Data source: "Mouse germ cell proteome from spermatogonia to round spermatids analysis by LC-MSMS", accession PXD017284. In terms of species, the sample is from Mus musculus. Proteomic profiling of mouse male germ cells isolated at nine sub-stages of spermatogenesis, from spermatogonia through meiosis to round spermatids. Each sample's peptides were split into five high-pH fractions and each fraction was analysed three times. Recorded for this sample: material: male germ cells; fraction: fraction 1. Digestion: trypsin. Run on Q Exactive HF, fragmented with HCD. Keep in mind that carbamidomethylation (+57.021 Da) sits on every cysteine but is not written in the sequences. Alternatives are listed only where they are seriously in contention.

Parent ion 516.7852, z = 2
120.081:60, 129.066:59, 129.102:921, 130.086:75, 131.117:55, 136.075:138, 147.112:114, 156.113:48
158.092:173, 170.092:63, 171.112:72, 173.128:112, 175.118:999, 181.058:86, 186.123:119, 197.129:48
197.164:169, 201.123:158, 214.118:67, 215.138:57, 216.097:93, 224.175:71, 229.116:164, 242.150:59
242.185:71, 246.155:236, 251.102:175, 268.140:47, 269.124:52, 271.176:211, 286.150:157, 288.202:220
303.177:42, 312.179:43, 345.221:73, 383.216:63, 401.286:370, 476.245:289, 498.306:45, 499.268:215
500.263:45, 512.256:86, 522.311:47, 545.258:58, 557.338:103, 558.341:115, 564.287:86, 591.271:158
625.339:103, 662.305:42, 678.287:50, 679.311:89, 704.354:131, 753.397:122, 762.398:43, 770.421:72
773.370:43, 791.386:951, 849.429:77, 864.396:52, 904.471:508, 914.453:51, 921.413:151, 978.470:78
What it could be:
* KLSLDTEAR (prob. 0.99)
Mods: none | Elemental formula: C43H77N13O16 | Calculated monoisotopic mass: 1031.5611 Da | Backbone bonds with an ion: 7 of 8 | Neutral mass: 1031.556 Da
What each peak is:
158.092  y1-NH3
175.118  y1
224.175  b2-H2O
242.185  b2
246.155  y2
476.245  y4
591.271  y5
704.354  y6
773.370  y7-H2O
791.386  y7
904.471  y8